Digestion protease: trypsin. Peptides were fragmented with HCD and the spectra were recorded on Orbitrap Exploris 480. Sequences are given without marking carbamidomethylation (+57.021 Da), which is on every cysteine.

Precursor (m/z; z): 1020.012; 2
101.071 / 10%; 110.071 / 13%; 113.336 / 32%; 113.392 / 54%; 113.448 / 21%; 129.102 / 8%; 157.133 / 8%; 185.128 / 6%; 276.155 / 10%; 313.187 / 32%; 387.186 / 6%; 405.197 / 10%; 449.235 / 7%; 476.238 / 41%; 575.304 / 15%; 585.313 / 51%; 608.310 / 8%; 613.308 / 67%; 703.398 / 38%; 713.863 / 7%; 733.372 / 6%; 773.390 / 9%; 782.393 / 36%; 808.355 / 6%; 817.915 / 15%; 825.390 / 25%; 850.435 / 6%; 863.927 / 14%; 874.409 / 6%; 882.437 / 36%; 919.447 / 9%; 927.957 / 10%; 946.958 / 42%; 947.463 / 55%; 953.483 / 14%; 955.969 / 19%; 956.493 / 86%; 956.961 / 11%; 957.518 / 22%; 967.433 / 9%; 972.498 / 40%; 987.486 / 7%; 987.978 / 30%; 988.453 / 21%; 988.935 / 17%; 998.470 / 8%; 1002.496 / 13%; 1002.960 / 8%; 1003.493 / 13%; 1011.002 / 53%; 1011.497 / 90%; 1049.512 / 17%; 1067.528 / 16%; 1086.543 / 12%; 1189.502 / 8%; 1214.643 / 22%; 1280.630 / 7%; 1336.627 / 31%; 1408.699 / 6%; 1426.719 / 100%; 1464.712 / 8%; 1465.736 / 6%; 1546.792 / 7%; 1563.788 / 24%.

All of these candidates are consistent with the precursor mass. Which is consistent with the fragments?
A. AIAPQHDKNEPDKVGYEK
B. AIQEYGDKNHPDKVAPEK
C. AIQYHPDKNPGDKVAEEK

C (AIQYHPDKNPGDKVAEEK). The number of matched b and y ions is 6 for A, 7 for B and 25 for C.

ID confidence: 99%
Matched peaks: {"101.071": "Q immonium", "110.071": "H immonium", "129.102": "y1-H2O", "157.133": "a2", "185.128": "b2", "276.155": "y2", "313.187": "b3", "387.186": "y3-H2O", "405.197": "y3", "476.238": "y4", "575.304": "y5", "585.313": "a5", "613.308": "b5", "703.398": "y6", "713.863": "y13^2+", "773.390": "b14-H2O^2+", "782.393": "b14^2+", "808.355": "b7-NH3", "817.915": "b15^2+", "825.390": "b7", "863.927": "y15^2+", "882.437": "b16^2+", "919.447": "y16-NH3^2+", "927.957": "y16^2+", "946.958": "b17^2+", "947.463": "b17^2+ iso1", "953.483": "b8", "972.498": "y9", "1011.002": "prec-H2O^2+", "1011.497": "prec-NH3^2+", "1049.512": "b9-H2O", "1067.528": "b9", "1086.543": "y10", "1214.643": "y11", "1336.627": "b12", "1408.699": "y13-H2O", "1426.719": "y13", "1464.712": "b13", "1563.788": "b14"}